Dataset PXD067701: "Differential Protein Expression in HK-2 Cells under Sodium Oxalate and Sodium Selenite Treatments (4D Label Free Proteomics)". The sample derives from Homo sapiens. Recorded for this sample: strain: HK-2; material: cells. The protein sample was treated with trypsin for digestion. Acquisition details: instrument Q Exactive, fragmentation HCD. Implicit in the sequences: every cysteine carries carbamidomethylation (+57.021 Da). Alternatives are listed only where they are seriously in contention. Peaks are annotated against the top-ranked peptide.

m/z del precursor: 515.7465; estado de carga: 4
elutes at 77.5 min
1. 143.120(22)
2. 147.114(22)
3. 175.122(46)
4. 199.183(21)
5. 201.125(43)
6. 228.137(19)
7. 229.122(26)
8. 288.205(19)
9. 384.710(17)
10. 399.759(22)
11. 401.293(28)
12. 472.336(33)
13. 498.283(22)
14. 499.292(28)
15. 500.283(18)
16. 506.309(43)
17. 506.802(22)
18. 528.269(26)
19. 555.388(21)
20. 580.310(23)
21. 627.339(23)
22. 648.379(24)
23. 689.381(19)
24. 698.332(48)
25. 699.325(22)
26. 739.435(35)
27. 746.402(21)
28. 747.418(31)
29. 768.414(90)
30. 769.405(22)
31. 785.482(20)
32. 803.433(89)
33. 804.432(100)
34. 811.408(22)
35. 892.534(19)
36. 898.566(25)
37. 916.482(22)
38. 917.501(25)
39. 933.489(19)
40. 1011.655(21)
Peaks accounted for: y1 = 147.114, y6 = 698.332, y7 = 811.408
Assignment: GHLGDQDFFTMIGMEHPK
Conf.: 0.60
Other candidates: none found
Precursor neutral mass: 2058.957 Da